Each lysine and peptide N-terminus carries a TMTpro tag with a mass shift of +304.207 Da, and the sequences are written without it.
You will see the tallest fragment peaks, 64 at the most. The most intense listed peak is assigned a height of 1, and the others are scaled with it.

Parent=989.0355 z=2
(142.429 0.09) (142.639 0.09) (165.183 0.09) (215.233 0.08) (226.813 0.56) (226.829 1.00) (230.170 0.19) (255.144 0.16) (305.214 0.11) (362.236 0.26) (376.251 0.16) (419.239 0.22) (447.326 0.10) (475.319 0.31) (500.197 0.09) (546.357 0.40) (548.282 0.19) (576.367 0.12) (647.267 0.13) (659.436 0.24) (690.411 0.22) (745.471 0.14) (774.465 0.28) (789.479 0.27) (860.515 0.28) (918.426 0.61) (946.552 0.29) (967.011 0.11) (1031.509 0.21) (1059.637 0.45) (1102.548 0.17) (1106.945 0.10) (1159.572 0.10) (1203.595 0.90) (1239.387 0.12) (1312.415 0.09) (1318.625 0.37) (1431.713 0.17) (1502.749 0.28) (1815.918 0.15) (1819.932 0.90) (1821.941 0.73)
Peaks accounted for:
255.144,y(2)-NH3
305.214,tag ion
362.236,b(1)
419.239,y(3)
447.326,a(2)
475.319,b(2)
500.197,internal PSGEE
546.357,b(3)
548.282,y(4)
647.267,internal PSGEEF
659.436,b(4)
774.465,b(5)
918.426,y(8)
946.552,b(7)
1031.509,y(9)
1059.637,b(8)
1102.548,y(10)
1203.595,y(11)
1318.625,y(12)
1431.713,y(13)
1502.749,y(14)
Likeliest peptide: GLAIDTALPSGEEFPR, confident
Calculated mass: 1976.0539 Da
Precursor error: +1.3 ppm
Matched intensity: 52%
Bond coverage: 10 of 15
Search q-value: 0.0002
Neutral mass: 1976.056 Da
Order not shown by the fragments: P9-E12, F14-R16

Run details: Proteins were cut into peptides with trypsin. Recorded on Orbitrap Fusion Lumos.